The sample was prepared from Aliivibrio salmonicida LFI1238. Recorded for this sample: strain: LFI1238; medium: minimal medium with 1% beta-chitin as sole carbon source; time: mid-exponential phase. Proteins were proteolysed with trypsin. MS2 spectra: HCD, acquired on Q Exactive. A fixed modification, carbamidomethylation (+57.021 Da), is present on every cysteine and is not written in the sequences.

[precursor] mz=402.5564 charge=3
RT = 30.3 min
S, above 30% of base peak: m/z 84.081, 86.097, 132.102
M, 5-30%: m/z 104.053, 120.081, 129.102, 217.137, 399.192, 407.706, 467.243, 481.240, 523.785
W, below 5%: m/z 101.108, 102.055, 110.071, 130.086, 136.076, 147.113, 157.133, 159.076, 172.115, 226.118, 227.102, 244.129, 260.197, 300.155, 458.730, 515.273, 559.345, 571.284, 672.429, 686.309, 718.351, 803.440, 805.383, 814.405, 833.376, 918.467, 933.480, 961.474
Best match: KDAEVRDFIL
Conf.: good
Mods: none
Formula: C54H88N14O17
Monoisotopic mass: 1204.6452 Da
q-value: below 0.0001
Protein: Fructose-1,6-bisphosphatase (glpX, B6EPL8)
Organism: Aliivibrio salmonicida
Stretches of unproven order: K1-D2, A3-D7
Annotated peaks: 132.102 (y1+); 244.129 (b2+); 814.405 (b7+); 407.706 (b7++); 961.474 (b8+); 481.240 (b8++); 226.118 (b2-H2O+); 227.102 (b2-NH3+); 399.192 (b7-NH3++); 101.108 (a1+); 933.480 (a8+); 300.155 (int AEV); 84.081 (imm K-NH3); 86.097 (imm L/I); 102.055 (imm E); 120.081 (imm F)